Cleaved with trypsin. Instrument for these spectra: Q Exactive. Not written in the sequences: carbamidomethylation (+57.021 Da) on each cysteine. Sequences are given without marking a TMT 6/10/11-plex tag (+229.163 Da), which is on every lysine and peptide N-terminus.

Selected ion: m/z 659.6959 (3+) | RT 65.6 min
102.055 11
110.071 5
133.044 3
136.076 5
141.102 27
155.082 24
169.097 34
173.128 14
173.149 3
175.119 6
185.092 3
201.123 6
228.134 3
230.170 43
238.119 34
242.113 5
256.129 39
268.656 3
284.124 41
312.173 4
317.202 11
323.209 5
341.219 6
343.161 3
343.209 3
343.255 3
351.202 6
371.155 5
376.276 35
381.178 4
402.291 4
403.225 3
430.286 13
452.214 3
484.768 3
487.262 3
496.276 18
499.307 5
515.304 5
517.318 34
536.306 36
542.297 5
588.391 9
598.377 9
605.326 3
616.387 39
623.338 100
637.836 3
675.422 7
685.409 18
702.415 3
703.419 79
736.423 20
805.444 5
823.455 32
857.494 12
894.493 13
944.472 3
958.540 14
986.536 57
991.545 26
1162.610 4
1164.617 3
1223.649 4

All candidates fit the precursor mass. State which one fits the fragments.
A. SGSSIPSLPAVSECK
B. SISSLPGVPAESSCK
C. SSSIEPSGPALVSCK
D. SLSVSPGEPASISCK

It is D, SLSVSPGEPASISCK.

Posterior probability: 99%
Interpreted peaks: imm(E) 102.055 | imm(C(cam)) 133.044 | int(PA-CO) 141.102 | int(PG) 155.082 | int(PA) 169.097 | int(LS-CO) 173.128 | int(SP) 185.092 | int(LS) 201.123 | intact tag 230.170 | int(PAS-H2O) 238.119 | int(SPG) 242.113 | int(PAS) 256.129 | y2++ 268.656 | int(PGE) 284.124 | y3++ 312.173 | b1 317.202 | int(SPGE) 371.155 | y1 376.276 | int(PGEP) 381.178 | a2 402.291 | y5-H2O++ 403.225 | b2 430.286 | int(PGEPA) 452.214 | y7++ 496.276 | b3-H2O 499.307 | b3 517.318 | y2 536.306 | a4 588.391 | b4-H2O 598.377 | y3-H2O 605.326 | b4 616.387 | y3 623.338 | y10++ 637.836 | a5 675.422 | b5-H2O 685.409 | b5 703.419 | y4 736.423 | y5-H2O 805.444 | y5 823.455 | b7 857.494 | y6 894.493 | a8 958.540 | b8 986.536 | y7 991.545 | b11-H2O 1223.649